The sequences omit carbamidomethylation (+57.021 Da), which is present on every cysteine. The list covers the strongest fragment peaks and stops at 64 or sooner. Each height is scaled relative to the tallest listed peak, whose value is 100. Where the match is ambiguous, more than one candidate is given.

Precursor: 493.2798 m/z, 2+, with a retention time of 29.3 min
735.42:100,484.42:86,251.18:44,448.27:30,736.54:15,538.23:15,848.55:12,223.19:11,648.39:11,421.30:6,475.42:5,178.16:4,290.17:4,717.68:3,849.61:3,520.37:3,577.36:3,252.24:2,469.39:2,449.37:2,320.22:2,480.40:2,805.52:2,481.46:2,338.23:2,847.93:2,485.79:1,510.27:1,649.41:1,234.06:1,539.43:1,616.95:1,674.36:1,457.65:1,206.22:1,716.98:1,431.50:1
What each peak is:
223.19 a2
251.18 b2
448.27 y4
449.37 y4 isotope
484.42 precursor-H2O^2+
520.37 b5-H2O
538.23 b5
539.43 b5 isotope
577.36 y5
648.39 y6
649.41 y6 isotope
735.42 y7
736.54 y7 isotope
848.55 y8
849.61 y8 isotope
Sequences that fit:
1) HLSAEPGLR(+6)	0.99
PTMs: a heavy SILAC label on R9 | Theoretical neutral mass: 984.5448 Da | Precursor error: +0.2 ppm | Share of listed intensity explained: 87% | Bonds covered: 5 of 8 | From protein: Lipase maturation factor 2 (Lmf2, Q8C3X8) | Protein positions: 289-297 | Observed mass: 984.545 Da | Residues the ladder does not order: P6-R9

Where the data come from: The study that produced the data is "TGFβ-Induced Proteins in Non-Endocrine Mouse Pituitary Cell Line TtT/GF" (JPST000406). The sample was obtained from Mus musculus. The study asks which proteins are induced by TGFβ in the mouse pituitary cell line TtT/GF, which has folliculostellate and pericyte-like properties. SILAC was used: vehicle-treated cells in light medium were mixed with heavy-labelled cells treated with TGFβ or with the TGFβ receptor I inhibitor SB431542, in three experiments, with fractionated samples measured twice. Sample conditions: strain: TtT/GF; material: cultured cells; silac mix: vehicle (light) and SB431542 TGFβ receptor I inhibitor (heavy); fraction: fraction 12. Protease for the digest: trypsin. The measurements were made on LTQ Orbitrap. Fragment tolerance: 0.5 m/z.